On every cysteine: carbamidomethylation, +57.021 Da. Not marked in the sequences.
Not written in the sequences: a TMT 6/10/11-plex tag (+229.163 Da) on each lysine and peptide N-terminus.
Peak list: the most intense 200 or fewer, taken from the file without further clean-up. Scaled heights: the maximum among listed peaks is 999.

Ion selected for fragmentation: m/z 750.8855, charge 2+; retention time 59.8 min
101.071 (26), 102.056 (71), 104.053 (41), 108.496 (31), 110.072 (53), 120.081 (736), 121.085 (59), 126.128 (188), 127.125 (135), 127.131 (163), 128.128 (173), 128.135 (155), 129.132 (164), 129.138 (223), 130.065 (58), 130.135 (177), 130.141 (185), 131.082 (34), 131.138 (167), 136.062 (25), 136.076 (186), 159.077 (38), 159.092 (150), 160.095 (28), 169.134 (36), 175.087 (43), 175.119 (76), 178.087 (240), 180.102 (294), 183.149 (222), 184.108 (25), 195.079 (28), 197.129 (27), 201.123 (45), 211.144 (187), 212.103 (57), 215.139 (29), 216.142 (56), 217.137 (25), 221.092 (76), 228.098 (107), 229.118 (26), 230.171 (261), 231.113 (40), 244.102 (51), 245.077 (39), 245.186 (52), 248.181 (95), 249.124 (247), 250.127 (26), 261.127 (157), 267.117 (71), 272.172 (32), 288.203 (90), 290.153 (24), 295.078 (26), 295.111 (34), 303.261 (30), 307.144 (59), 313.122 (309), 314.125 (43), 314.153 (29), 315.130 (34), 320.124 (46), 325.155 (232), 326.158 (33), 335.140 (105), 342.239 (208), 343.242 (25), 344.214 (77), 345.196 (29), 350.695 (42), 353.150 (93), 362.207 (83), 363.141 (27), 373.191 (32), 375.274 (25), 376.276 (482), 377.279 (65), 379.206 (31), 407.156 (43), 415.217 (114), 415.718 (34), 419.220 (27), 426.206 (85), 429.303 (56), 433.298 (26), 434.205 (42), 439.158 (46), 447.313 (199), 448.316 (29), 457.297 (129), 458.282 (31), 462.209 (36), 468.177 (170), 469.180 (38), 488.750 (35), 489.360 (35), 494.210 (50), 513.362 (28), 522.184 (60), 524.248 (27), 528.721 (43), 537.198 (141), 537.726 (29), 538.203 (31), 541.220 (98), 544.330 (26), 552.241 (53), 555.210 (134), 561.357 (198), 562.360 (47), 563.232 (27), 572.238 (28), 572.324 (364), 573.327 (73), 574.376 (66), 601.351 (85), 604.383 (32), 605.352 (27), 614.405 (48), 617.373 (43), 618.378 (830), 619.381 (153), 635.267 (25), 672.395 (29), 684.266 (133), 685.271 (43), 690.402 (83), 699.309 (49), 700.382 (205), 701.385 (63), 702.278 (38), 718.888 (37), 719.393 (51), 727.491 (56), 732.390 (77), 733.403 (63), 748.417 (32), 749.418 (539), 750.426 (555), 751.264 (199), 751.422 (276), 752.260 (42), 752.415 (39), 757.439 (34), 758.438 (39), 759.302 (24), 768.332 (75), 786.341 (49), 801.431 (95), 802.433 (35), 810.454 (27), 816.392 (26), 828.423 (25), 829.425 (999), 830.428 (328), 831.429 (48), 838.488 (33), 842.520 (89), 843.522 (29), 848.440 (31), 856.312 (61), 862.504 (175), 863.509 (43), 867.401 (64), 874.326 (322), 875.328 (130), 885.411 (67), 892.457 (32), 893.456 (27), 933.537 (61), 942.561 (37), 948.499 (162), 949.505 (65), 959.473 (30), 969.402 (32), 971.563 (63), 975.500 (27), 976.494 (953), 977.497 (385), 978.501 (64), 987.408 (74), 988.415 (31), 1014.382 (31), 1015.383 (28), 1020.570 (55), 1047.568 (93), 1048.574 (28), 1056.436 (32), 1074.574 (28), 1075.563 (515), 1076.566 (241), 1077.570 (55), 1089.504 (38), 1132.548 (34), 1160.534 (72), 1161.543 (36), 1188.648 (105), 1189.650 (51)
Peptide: NIDQEFVLM(+15.99)F
Estimated probability: 0.99
Competing matches: none in contention
Calculated monoisotopic mass: 1499.7533 Da | Precursor error: +2.1 ppm | Source protein: Ceruloplasmin (Cp, Q61147) | Taxon: Mus musculus | Termini: one end was not made by the enzyme
Fragment assignments: [(313.122, "y2"), (426.206, "y3"), (344.214, "b1"), (457.297, "b2"), (572.324, "b3"), (700.382, "b4"), (829.425, "b5"), (976.494, "b6"), (1075.563, "b7"), (1188.648, "b8"), (249.124, "y2-CH4SO"), (295.111, "y2-H2O"), (362.207, "y3-CH4SO"), (959.473, "b6-NH3"), (429.303, "a2"), (544.330, "a3"), (801.431, "a5"), (948.499, "a6"), (1047.568, "a7"), (718.888, "precursor-CH4SO²⁺"), (101.071, "imm Q"), (102.056, "imm E"), (104.053, "imm M"), (120.081, "imm F"), (230.171, "tag ion"), (126.128, "reporter ion"), (127.125, "reporter ion"), (127.131, "reporter ion"), (128.128, "reporter ion"), (128.135, "reporter ion"), (129.132, "reporter ion"), (129.138, "reporter ion"), (130.135, "reporter ion"), (130.141, "reporter ion"), (131.138, "reporter ion"), (121.085, "imm F iso1"), (250.127, "y2-CH4SO iso1"), (314.125, "y2 iso1"), (573.327, "b3 iso1"), (701.385, "b4 iso1"), (719.393, "precursor-CH4SO²⁺ iso1"), (802.433, "a5 iso1"), (830.428, "b5 iso1"), (831.429, "b5 iso2"), (949.505, "a6 iso1"), (977.497, "b6 iso1"), (978.501, "b6 iso2"), (1048.574, "a7 iso1"), (1076.566, "b7 iso1"), (1077.570, "b7 iso2"), (1189.650, "b8 iso1")]

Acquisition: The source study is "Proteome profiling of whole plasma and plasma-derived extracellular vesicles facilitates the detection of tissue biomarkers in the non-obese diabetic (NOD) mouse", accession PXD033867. Derived from Mus musculus. Sample details: strain: NOD; fraction: HiRIEF fraction 01. Enzyme used for proteolysis: trypsin. Spectra were acquired by HCD fragmentation; the instrument was Q Exactive HF.